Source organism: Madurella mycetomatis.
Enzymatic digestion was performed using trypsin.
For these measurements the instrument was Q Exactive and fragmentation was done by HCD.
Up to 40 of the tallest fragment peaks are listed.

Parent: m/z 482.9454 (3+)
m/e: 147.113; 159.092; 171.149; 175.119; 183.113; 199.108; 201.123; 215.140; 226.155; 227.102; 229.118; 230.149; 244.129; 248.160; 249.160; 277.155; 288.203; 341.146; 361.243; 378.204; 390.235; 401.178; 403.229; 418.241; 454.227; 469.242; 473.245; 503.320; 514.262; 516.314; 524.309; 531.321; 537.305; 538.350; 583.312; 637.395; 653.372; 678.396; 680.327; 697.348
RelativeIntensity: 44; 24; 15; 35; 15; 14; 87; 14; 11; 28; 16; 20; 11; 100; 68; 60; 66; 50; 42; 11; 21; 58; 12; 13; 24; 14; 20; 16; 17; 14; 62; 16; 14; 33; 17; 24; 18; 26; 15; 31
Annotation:
147.11 y1 +K
248.16 y2 +T
361.24 y3 +L
524.31 y4 +Y
637.40 y5 +L
229.12 b2 +DL
583.31 b5 +KPE
697.35 b6 +N
230.15 y2-H2O
537.31 y9-NH3^2
680.33 b6-NH3
201.12 a2
341.15 internal PEN
378.20 internal YLT
454.23 internal PENL
469.24 internal KPEN
503.32 internal LLYL
Assignment: DLKPENLLYLTK
ID confidence: near certain
Modified residues: none | Formula: C67H111N15O20 | Theoretical neutral mass: 1445.8130 Da | Error: +1.0 ppm | Matched intensity: 49% | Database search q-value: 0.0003 | From protein: calcium/calmodulin-dependent protein kinase (MMYC01_200545, A0A175WH35) | Position in protein: 137-148 | Order not fixed by the main ion series: D1-L2, K3-E5